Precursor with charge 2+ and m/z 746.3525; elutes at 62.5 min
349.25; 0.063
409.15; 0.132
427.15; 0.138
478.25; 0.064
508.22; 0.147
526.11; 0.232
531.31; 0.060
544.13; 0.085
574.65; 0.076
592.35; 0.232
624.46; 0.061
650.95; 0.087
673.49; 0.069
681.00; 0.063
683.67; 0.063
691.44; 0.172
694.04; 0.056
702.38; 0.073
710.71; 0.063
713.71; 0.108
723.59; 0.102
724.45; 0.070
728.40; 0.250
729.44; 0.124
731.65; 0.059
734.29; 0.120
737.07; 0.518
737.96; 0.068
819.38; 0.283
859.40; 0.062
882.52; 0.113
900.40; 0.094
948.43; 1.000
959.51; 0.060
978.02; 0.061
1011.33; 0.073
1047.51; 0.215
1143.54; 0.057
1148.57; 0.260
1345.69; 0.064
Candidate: Q(+0.98)DVTVEQVNEAMK
Conf.: almost certain
Elemental formula: C61H102N16O25S | Theoretical neutral mass: 1490.6923 Da | Share of listed intensity explained: 63% | Backbone bonds with an ion: 9 of 12 | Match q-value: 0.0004 | Neutral mass: 1490.690 Da | Stretches of unproven order: Q1-D2, A11-K13
Annotated peaks:
349.25 y3
478.25 y4
592.35 y5
691.44 y6
819.38 y7
948.43 y8
1047.51 y9
1148.57 y10
624.46 y11²⁺
544.13 b5
900.40 b8
1143.54 b10
427.15 b4-H2O
526.11 b5-H2O
882.52 b8-H2O
737.07 p-H2O²⁺

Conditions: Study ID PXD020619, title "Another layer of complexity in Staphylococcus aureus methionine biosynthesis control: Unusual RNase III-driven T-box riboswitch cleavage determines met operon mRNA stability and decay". The analysed material came from Staphylococcus aureus subsp. aureus str. Newman. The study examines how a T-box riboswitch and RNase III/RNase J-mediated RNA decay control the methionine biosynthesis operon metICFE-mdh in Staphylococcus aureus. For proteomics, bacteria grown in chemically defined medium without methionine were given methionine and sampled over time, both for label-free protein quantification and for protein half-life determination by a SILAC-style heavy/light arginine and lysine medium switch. The sample: strain: Newman; material: cells; medium: chemically defined medium without methionine; treatment: methionine addition after methionine deprivation; dose: 10 mM methionine; time: 60 min after methionine addition; method: Orbitrap Elite, label-free. The digest was prepared with trypsin. Peptide fragmentation: CID. Fragment m/z values are accurate only to about 0.5.